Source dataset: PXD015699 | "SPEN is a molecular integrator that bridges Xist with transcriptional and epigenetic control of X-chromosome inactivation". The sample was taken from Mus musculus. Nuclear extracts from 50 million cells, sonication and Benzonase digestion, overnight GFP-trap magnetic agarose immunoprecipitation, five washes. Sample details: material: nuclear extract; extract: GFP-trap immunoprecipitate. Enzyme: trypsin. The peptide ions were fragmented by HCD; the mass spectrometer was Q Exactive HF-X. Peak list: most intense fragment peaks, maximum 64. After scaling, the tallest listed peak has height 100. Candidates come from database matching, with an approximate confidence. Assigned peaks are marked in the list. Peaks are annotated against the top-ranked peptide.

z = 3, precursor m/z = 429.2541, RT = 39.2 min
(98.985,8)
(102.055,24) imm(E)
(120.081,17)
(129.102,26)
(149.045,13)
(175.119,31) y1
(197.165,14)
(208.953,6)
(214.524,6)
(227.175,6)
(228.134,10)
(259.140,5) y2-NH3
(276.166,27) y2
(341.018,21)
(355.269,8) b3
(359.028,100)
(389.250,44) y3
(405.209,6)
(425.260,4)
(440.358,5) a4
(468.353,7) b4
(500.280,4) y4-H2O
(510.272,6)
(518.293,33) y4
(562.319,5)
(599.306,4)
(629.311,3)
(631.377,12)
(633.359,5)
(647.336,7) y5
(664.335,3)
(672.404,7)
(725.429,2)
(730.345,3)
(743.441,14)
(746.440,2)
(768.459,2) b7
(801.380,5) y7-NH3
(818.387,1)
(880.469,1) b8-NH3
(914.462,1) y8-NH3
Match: KILIGNEELTR
Posterior probability: 99%
Modified residues: none
Mass error: +0.2 ppm
Bond coverage: 7 of 10
Protein match: THO complex subunit 1 (Thoc1, Q8R3N6)
Residues: 430-440
Organism: Mus musculus
Precursor neutral mass: 1284.740 Da